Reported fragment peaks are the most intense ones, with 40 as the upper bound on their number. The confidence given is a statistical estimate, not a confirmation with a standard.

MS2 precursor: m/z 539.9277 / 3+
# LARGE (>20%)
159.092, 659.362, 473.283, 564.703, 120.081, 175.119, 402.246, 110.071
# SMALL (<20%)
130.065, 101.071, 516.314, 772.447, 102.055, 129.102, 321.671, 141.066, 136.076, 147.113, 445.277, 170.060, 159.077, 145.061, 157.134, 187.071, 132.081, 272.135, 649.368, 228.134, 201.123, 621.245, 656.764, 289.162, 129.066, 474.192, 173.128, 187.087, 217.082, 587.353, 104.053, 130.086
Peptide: ADWTDEQIWALNR (99%)
PTMs: none
Molecular formula: C72H104N20O23
Precursor error: +1.8 ppm
Bonds covered: 7 of 12
Measured neutral mass: 1616.761 Da
Cleavage: one end was not made by the enzyme
Residues the ladder does not order: A1-D2, W3-Q7
Annotated peaks: 101.071 Q immonium; 102.055 E immonium; 159.077 a2; 159.092 W immonium; 175.119 y1; 187.071 b2; 217.082 internal TD; 228.134 internal LN; 272.135 y2-17; 289.162 y2; 321.671 y5-17^2; 402.246 y3; 473.283 y4; 659.362 y5; 772.447 y6

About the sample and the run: Proteolysis: trypsin. The experiment used HCD for fragmentation.